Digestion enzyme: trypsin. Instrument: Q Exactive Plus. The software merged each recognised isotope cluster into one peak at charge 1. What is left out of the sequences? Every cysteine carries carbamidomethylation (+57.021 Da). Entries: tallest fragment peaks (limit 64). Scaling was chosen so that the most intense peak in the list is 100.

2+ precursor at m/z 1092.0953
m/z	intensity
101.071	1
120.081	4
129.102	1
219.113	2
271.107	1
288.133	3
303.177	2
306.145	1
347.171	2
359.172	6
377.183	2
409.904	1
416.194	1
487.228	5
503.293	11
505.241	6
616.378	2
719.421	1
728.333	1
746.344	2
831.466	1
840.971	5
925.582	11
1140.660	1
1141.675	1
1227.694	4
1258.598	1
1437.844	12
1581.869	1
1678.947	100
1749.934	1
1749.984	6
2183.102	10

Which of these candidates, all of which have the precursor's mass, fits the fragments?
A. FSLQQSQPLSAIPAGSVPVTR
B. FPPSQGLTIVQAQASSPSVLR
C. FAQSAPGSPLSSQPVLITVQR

Candidate C, FAQSAPGSPLSSQPVLITVQR. How many b and y ions match? 0 for A, 0 for B and 15 for C.

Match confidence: 0.99
Marked peaks:
303.18,y2
503.29,y4
616.38,y5
925.58,y8
1140.66,y10
1227.69,y11
1437.84,y13
719.42,y13^2
1678.95,y16
1749.98,y17
219.11,b2
347.17,b3
505.24,b5
746.34,b8
1258.60,b13
831.47,y16-NH3^2
416.19,b4-H2O
487.23,b5-H2O
728.33,b8-H2O
101.07,immonium Q
120.08,immonium F